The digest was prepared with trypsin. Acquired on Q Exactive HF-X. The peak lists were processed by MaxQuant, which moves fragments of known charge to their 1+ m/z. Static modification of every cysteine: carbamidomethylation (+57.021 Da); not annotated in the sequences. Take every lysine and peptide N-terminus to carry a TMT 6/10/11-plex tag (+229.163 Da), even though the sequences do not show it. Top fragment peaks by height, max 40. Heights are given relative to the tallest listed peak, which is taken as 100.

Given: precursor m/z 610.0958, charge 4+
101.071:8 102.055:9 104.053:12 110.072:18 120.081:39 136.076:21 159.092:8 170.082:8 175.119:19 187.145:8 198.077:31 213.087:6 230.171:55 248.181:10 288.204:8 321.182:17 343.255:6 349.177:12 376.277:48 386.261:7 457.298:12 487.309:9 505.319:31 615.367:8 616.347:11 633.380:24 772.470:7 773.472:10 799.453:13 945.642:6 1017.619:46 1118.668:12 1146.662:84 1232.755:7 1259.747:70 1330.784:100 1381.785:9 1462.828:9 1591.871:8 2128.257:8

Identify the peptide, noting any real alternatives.
1) KAMLDELAMETLQEK - near certain

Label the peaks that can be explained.
1330.78 → b(8)
1146.66 → b(6)
1259.75 → b(7)
230.17 → intact tag
376.28 → y(1)
1017.62 → b(5)
505.32 → y(2)
633.38 → y(3)
1118.67 → a(6)
104.05 → imm(M)
616.35 → y(3)-NH3
102.06 → imm(E)
487.31 → y(2)-H2O
101.07 → imm(Q)
615.37 → y(3)-H2O

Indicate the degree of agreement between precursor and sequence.
Error -1.5 ppm vs. calculated m/z 610.0967.

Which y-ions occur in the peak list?
y1, y2 and y3.

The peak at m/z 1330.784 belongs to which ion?
That's b(8) at m/z 1330.784, in other words the first 8 residues (KAMLDELA), charge 1+.